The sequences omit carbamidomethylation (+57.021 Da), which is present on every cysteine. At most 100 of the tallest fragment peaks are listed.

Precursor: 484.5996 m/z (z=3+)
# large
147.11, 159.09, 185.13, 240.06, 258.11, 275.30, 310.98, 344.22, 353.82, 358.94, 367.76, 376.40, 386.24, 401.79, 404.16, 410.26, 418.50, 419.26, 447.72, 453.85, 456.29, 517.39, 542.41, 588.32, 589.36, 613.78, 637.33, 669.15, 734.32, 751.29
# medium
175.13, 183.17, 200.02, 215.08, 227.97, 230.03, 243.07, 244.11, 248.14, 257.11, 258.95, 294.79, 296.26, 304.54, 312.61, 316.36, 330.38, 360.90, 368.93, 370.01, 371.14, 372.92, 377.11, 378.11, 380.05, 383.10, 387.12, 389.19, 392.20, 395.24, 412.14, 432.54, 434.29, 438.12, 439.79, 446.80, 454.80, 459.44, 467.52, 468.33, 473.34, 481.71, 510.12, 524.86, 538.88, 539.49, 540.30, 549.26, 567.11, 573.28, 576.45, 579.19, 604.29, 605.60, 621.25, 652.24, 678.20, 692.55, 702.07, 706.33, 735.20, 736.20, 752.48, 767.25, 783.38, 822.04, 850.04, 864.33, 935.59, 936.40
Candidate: KEHLENIALEQK
Chance of being right: 99%
PTMs: none | Monoisotopic mass: 1450.7780 Da | Mass error: -0.7 ppm | Backbone bonds with an ion: 8 of 11 | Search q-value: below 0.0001 | Source protein: Phenylalanine--tRNA ligase alpha subunit (pheS, D6GSI9) | Position in protein: 76-87 | Taxon: Filifactor alocis | Neutral mass: 1450.777 Da | Residues whose order the peaks leave open: K1-E2, L4-E5, E10-Q11
Ions assigned:
ion	m/z
y1	147.11
y2-H2O	257.11
b2	258.11
b6^2	376.40
y3-H2O	386.24
y3-H2O M+1	387.12
b3	395.24
y3	404.16
b8^2	468.33
y4	517.39
b9^2	524.86
y5	588.32
b5	637.33
b6	751.29
b6 M+1	752.48

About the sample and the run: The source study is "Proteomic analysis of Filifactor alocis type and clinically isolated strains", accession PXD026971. Derived from Filifactor alocis. Digestion: trypsin. MS2 spectra: HCD, acquired on Orbitrap Fusion. The fragment scans are low resolution (about ±0.5 m/z).